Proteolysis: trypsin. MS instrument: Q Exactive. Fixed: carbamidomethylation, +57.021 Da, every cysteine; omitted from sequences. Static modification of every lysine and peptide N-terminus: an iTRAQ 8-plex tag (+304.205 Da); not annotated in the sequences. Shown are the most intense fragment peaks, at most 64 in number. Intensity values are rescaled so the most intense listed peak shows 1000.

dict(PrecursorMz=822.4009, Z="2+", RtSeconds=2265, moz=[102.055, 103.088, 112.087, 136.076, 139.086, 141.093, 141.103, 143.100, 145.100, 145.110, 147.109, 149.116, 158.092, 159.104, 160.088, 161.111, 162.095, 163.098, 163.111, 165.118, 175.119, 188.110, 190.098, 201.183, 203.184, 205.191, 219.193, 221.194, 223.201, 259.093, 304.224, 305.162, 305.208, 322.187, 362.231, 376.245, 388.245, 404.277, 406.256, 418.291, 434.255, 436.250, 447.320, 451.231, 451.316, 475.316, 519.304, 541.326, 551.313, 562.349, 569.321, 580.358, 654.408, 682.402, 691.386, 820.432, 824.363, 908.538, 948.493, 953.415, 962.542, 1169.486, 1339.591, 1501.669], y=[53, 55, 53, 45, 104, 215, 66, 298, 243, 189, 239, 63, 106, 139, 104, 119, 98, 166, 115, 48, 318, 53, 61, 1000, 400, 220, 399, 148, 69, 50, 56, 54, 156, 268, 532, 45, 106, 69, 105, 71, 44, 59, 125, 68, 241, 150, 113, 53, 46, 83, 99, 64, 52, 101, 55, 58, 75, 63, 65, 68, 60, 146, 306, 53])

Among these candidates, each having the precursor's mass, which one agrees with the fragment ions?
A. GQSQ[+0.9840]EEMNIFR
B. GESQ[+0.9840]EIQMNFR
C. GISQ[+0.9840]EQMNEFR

Which one? C, GISQ[+0.9840]EQMNEFR. Compare the matched b and y ions: 3 for A, 3 for B and 12 for C.

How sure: 99%
Peak identities:
  102.055 imm. E
  112.087 imm. R-17
  158.092 y1-17
  175.119 y1
  305.162 y2-17
  322.187 y2
  362.231 b1
  447.320 a2
  451.231 y3
  475.316 b2
  562.349 b3
  691.386 b4
  820.432 b5
  824.363 y6
  948.493 b6
  953.415 y7
  1169.486 y9